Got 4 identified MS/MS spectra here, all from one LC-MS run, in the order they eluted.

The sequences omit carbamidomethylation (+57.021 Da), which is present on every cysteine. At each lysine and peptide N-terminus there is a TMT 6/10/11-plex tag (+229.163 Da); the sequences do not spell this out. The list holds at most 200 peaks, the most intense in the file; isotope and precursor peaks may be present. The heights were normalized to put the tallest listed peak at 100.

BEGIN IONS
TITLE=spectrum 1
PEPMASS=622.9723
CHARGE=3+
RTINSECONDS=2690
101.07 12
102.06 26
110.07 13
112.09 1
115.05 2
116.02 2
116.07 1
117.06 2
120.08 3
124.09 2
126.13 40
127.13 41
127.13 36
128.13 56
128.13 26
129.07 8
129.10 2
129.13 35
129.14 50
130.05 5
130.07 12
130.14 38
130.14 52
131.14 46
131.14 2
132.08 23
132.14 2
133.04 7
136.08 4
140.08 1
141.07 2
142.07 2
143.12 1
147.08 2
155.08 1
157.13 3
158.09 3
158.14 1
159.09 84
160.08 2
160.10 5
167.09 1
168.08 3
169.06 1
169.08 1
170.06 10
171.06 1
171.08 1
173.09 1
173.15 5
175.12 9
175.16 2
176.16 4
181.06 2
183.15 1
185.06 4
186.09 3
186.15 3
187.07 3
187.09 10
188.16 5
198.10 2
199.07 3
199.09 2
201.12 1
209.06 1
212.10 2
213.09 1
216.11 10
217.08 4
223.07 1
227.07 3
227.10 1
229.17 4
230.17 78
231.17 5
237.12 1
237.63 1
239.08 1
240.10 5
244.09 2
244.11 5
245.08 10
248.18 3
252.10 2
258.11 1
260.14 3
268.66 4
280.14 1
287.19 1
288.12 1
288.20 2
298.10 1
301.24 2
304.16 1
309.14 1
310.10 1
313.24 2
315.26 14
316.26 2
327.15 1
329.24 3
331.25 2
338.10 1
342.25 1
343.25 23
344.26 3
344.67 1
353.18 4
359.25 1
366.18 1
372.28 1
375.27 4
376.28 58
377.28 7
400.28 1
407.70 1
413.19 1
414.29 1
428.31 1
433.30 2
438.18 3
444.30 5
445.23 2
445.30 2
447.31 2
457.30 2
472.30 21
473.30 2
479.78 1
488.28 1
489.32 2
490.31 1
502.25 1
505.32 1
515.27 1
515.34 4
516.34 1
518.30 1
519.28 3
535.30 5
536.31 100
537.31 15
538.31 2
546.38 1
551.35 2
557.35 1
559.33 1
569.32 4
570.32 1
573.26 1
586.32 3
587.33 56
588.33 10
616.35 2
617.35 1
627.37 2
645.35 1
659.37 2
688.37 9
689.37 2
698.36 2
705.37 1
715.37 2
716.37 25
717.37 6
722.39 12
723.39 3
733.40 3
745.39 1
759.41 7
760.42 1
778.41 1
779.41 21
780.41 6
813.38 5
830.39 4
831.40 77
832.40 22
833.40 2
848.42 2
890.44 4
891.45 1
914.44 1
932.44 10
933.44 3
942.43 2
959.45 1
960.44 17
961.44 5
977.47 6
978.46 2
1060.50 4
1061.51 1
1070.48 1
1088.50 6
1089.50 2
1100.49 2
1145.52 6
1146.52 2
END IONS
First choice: IEDEDEQGWCK (very strong, 99%)
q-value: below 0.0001
Protein's organism: Mus musculus
What each peak is: immonium Q (101.07), immonium E (102.06), reporter ion (126.13), reporter ion (127.13), reporter ion (127.13), reporter ion (128.13), reporter ion (128.13), reporter ion (129.13), reporter ion (129.14), reporter ion (130.14), reporter ion (130.14), reporter ion (131.14), reporter ion (131.14), reporter ion iso1 (132.14), immonium C(cam) (133.04), int QG-CO (158.09), immonium W (159.09), immonium W iso1 (160.10), int QG (186.09), int GW-CO (216.11), int ED-CO (217.08), int ED-H2O (227.07), tag ion (230.17), tag ion iso1 (231.17), int EQ-H2O (240.10), int GW (244.11), int ED (245.08), int EQ (258.11), y2-NH3^2+ (260.14), y2^2+ (268.66), a1 (315.26), a1 iso1 (316.26), b1 (343.25), b1 iso1 (344.26), y3-NH3^2+ (353.18), y1-NH3 (359.25), y1 (376.28), y1 iso1 (377.28), a2 (444.30), b2 (472.30), b2 iso1 (473.30), y2-H2O (518.30), y2-NH3 (519.28), y2 (536.31), y2 iso1 (537.31), a3 (559.33), b3-H2O (569.32), b3-H2O iso1 (570.32), b3 (587.33), b3 iso1 (588.33), a4 (688.37), a4 iso1 (689.37), b4-H2O (698.36), b4 (716.37), b4 iso1 (717.37), y3 (722.39), y3 iso1 (723.39), y4 (779.41), y4 iso1 (780.41), b5-H2O (813.38), b5 (831.40), b5 iso1 (832.40), b5 iso2 (833.40), y5-NH3 (890.44), y5-NH3 iso1 (891.45), a6 (932.44), a6 iso1 (933.44), b6-H2O (942.43), b6 (960.44), b6 iso1 (961.44), a7 (1060.50), a7 iso1 (1061.51), b7-H2O (1070.48), b7 (1088.50), b7 iso1 (1089.50), b8 (1145.52), b8 iso1 (1146.52)

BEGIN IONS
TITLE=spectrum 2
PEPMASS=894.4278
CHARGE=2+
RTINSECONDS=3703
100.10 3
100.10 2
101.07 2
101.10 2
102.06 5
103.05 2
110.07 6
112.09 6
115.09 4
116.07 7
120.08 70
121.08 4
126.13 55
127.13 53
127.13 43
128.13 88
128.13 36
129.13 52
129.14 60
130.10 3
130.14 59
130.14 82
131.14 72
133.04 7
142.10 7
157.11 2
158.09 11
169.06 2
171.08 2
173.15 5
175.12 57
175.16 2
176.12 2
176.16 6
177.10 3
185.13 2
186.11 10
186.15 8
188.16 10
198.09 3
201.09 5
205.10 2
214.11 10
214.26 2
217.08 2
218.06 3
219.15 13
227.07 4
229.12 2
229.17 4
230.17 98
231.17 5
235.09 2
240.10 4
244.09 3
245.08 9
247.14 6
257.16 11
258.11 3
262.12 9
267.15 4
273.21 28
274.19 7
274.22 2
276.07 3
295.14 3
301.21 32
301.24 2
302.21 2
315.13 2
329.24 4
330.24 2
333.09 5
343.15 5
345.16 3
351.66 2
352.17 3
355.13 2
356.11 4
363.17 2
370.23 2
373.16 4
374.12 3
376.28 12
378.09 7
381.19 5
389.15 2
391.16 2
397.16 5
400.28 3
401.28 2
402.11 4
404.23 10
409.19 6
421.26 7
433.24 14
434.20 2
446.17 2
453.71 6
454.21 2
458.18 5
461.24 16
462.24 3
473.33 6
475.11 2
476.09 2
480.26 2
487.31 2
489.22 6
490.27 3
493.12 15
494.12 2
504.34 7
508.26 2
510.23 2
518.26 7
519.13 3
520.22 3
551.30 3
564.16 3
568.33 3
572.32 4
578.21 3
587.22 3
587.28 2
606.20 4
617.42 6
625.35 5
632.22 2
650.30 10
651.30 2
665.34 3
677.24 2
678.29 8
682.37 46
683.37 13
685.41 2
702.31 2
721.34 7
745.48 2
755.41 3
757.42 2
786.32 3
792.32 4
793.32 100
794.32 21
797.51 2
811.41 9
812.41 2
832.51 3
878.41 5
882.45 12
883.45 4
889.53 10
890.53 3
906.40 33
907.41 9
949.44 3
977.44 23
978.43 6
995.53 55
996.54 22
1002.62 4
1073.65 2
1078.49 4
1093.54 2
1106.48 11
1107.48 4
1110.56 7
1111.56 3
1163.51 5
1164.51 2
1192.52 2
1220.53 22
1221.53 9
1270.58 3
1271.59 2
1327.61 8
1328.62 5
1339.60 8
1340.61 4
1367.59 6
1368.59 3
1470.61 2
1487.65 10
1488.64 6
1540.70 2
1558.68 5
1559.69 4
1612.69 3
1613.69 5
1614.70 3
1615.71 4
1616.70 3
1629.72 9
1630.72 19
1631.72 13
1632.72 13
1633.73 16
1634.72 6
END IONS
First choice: ACGCDLAEGGFFVR (very strong, 99%)
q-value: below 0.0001
Protein's organism: Mus musculus
What each peak is: immonium E (102.06), immonium R-NH3 (112.09), immonium F (120.08), immonium F iso1 (121.08), reporter ion (126.13), reporter ion (127.13), reporter ion (127.13), reporter ion (128.13), reporter ion (128.13), reporter ion (129.13), reporter ion (129.14), reporter ion (130.14), reporter ion (130.14), reporter ion (131.14), immonium C(cam) (133.04), y1-H2O (157.11), y1-NH3 (158.09), y1 (175.12), y1 iso1 (176.12), int GF-CO (177.10), int LA (185.13), int AE (201.09), int GF (205.10), int CG (218.06), int FV-CO (219.15), int DL (229.12), tag ion (230.17), tag ion iso1 (231.17), int AEG-H2O (240.10), int EGG (244.09), int FV (247.14), y2-NH3 (257.16), int AEG (258.11), int GGF (262.12), int FF-CO (267.15), a1 (273.21), y2 (274.19), a1 iso1 (274.22), int CD (276.07), int FF (295.14), b1 (301.21), b1 iso1 (302.21), int AEGG (315.13), int GCD (333.09), int GFF (352.17), int CGC (378.09), int CDL (389.15), int EGGF (391.16), y3-NH3 (404.23), int GGFF (409.19), y3 (421.26), a2 (433.24), int GCDL (446.17), b2 (461.24), b2 iso1 (462.24), a3 (490.27), int CGCD (493.12), int CGCD iso1 (494.12), b3 (518.26), y4-NH3 (551.30), y4 (568.33), y5 (625.35), a4 (650.30), a4 iso1 (651.30), y6-NH3 (665.34), b4 (678.29), y6 (682.37), y6 iso1 (683.37), b5 (793.32), b5 iso1 (794.32), y7 (811.41), y7 iso1 (812.41), a6 (878.41), y8 (882.45), y8 iso1 (883.45), b6 (906.40), b6 iso1 (907.41), a7 (949.44), b7 (977.44), b7 iso1 (978.43), y9 (995.53), y9 iso1 (996.54), a8 (1078.49), y10-NH3 (1093.54), b8 (1106.48), b8 iso1 (1107.48), y10 (1110.56), y10 iso1 (1111.56), b9 (1163.51), b9 iso1 (1164.51), b10 (1220.53), b10 iso1 (1221.53), y11 (1270.58), y11 iso1 (1271.59), y12 (1327.61), y12 iso1 (1328.62), a11 (1339.60), a11 iso1 (1340.61), b11 (1367.59), b11 iso1 (1368.59), y13-NH3 (1470.61), y13 (1487.65), y13 iso1 (1488.64)

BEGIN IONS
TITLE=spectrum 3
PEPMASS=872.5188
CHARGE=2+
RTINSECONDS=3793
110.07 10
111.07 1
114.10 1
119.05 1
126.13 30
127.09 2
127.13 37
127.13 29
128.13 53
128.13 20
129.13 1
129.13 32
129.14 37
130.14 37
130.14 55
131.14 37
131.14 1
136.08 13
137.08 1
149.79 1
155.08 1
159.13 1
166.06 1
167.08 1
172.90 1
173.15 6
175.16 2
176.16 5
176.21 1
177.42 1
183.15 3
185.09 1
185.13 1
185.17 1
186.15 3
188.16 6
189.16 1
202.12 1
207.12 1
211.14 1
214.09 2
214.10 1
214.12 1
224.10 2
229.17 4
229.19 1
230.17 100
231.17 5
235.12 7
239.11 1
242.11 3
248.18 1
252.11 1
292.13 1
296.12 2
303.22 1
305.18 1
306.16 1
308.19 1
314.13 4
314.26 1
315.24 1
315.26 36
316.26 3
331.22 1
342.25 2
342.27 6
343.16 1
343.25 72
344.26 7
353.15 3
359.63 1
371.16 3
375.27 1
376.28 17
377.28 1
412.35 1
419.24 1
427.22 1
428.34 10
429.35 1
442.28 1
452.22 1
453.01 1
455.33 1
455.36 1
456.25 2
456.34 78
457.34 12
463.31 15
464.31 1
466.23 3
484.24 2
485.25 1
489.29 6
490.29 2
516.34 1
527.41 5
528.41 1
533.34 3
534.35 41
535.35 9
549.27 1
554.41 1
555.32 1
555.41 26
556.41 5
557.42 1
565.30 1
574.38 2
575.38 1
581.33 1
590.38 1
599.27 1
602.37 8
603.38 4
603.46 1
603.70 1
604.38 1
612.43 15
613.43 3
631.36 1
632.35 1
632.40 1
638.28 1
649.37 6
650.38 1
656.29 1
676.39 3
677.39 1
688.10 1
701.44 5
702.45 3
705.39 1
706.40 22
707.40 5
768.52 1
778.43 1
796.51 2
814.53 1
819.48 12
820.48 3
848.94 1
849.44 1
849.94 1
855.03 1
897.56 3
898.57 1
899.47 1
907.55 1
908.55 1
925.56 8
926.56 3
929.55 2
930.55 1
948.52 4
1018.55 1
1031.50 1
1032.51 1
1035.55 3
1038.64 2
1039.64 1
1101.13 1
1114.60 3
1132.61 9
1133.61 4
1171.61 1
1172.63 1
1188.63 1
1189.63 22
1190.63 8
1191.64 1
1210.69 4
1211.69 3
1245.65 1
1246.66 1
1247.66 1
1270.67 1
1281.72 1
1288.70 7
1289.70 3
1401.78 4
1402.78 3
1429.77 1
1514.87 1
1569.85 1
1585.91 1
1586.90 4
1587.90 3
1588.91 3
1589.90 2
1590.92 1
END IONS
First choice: ILVGPSEIGDASK (very strong, 99%)
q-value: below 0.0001
Protein's organism: Mus musculus
What each peak is: reporter ion (126.13), int GP-CO (127.09), reporter ion (127.13), reporter ion (127.13), reporter ion (128.13), reporter ion (128.13), reporter ion (129.13), reporter ion (129.13), reporter ion (129.14), reporter ion (130.14), reporter ion (130.14), reporter ion (131.14), reporter ion (131.14), int GP (155.08), int PS-H2O (167.08), int PS (185.09), int GPS-H2O (224.10), tag ion (230.17), tag ion iso1 (231.17), int GPS (242.11), int PSE-H2O (296.12), int PSE (314.13), a1 (315.26), a1 iso1 (316.26), b1 (343.25), b1 iso1 (344.26), int GPSE (371.16), y1 (376.28), y1 iso1 (377.28), int PSEI (427.22), a2 (428.34), a2 iso1 (429.35), b2 (456.34), b2 iso1 (457.34), y2 (463.31), y2 iso1 (464.31), int PSEIG (484.24), int PSEIG iso1 (485.25), y3-H2O (516.34), a3 (527.41), a3 iso1 (528.41), y3 (534.35), y3 iso1 (535.35), b3 (555.41), b3 iso1 (556.41), b3 iso2 (557.42), int PSEIGD (599.27), b4 (612.43), b4 iso1 (613.43), y4-H2O (631.36), y4-NH3 (632.35), y4 (649.37), y4 iso1 (650.38), y5 (706.40), y5 iso1 (707.40), a6 (768.52), b6 (796.51), y6 (819.48), y6 iso1 (820.48), a7 (897.56), a7 iso1 (898.57), b7-H2O (907.55), b7-H2O iso1 (908.55), b7 (925.56), b7 iso1 (926.56), y7 (948.52), y8 (1035.55), b8 (1038.64), b8 iso1 (1039.64), y9-H2O (1114.60), y9 (1132.61), y9 iso1 (1133.61), y10-H2O (1171.61), y10 (1189.63), y10 iso1 (1190.63), y10 iso2 (1191.64), b10 (1210.69), b10 iso1 (1211.69), b11 (1281.72), y11 (1288.70), y11 iso1 (1289.70), y12 (1401.78), y12 iso1 (1402.78)

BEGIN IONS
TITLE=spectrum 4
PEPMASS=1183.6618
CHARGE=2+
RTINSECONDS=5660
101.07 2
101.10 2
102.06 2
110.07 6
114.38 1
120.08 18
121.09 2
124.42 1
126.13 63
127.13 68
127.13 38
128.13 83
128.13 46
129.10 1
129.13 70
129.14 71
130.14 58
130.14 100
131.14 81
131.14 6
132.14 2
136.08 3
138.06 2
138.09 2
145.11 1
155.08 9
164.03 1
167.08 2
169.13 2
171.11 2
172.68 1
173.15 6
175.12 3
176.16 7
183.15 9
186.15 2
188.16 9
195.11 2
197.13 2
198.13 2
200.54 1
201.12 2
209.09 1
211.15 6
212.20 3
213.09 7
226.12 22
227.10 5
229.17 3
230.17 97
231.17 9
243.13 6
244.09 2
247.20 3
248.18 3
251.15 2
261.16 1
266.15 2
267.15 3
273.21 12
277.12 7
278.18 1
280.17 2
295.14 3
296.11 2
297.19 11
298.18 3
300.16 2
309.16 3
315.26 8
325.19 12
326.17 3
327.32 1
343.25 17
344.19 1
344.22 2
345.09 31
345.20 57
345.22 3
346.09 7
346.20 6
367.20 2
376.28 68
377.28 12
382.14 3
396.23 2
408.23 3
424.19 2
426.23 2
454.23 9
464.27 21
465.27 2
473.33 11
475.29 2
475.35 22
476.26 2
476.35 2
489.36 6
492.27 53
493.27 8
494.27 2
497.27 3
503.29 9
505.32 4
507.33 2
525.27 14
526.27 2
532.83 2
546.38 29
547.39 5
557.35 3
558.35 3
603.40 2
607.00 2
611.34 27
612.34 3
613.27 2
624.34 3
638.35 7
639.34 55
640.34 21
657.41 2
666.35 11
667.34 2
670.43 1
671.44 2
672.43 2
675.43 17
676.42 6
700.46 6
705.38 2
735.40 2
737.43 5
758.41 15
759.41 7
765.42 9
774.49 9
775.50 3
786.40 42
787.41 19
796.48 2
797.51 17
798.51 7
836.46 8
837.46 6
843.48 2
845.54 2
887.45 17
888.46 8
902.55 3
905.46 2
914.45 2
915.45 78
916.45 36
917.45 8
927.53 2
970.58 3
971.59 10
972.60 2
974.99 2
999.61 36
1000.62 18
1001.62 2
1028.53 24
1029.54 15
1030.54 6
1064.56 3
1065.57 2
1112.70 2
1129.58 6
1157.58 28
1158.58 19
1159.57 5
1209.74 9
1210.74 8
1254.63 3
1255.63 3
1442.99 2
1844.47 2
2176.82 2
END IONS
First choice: DFFFELEPLPGAVEAVK (very strong, 99%)
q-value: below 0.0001
Protein's organism: Mus musculus
What each peak is: immonium E (102.06), immonium F (120.08), immonium F iso1 (121.09), reporter ion (126.13), reporter ion (127.13), reporter ion (127.13), reporter ion (128.13), reporter ion (128.13), reporter ion (129.13), reporter ion (129.14), reporter ion (130.14), reporter ion (130.14), reporter ion (131.14), reporter ion (131.14), reporter ion iso1 (132.14), int PG (155.08), int AV (171.11), int PL-CO (183.15), int EP-H2O (209.09), int PL (211.15), int PGA (226.12), int EP (227.10), tag ion (230.17), tag ion iso1 (231.17), int EL (243.13), int FF-CO (267.15), int FE (277.12), int FF (295.14), int AVE (300.16), int PGAV (325.19), b1 (345.20), b1 iso1 (346.20), y1 (376.28), y1 iso1 (377.28), int FFE (424.19), int PGAVE (454.23), a2 (464.27), a2 iso1 (465.27), y2 (475.35), y2 iso1 (476.35), b2 (492.27), b2 iso1 (493.27), b2 iso2 (494.27), int PGAVEA (525.27), int PGAVEA iso1 (526.27), y3 (546.38), y3 iso1 (547.39), a3 (611.34), a3 iso1 (612.34), b3 (639.34), b3 iso1 (640.34), y4 (675.43), y4 iso1 (676.42), a4 (758.41), a4 iso1 (759.41), y5 (774.49), y5 iso1 (775.50), b4 (786.40), b4 iso1 (787.41), y6 (845.54), a5 (887.45), a5 iso1 (888.46), y7 (902.55), b5 (915.45), b5 iso1 (916.45), b5 iso2 (917.45), y8 (999.61), b6 (1028.53), b6 iso1 (1029.54), b6 iso2 (1030.54), y9 (1112.70), a7 (1129.58), b7 (1157.58), b7 iso1 (1158.58), y10 (1209.74), y10 iso1 (1210.74), b8 (1254.63), b8 iso1 (1255.63)

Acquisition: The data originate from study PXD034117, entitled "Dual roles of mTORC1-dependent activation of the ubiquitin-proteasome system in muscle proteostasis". Species of origin: Mus musculus. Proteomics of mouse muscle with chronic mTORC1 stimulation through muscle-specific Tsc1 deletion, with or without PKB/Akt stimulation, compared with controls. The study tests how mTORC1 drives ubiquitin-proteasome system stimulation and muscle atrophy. Sample details: material: skeletal muscle. Digestion protease: trypsin. Data were collected on Q Exactive HF.